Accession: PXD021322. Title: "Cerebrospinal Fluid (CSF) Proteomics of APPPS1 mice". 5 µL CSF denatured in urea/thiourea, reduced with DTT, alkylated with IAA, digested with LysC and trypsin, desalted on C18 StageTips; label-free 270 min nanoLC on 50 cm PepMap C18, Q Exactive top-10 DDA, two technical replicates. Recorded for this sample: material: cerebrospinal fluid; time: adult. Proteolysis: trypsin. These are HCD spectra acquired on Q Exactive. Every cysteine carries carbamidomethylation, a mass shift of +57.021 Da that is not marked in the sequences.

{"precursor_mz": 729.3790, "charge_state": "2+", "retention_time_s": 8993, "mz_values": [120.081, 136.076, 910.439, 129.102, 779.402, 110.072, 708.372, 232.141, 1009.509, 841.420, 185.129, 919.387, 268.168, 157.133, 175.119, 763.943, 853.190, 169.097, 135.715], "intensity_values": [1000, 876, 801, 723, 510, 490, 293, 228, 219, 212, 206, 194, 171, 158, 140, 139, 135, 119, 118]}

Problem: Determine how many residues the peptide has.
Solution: Residues: 13.

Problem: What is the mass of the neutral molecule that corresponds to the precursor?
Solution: Take the m/z, subtract 1.00728, multiply what remains by 2, and you get 1456.743 Da.

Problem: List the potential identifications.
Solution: IATYVMAFTLDGR - 0.99

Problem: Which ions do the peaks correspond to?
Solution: 120.08 F immonium; 136.08 Y immonium; 157.13 a2; 175.12 y1; 185.13 b2; 232.14 y2; 268.17 b3-H2O; 708.37 y6; 779.40 y7; 910.44 y8; 1009.51 y9

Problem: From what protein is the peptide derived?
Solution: Soluble calcium-activated nucleotidase 1 (Cant1, Q8VCF1), residues 372 to 384.

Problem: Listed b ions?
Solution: b2.

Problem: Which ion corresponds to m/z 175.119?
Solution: For m/z 175.119, the assignment is y1: the last residue (R), charge 1+.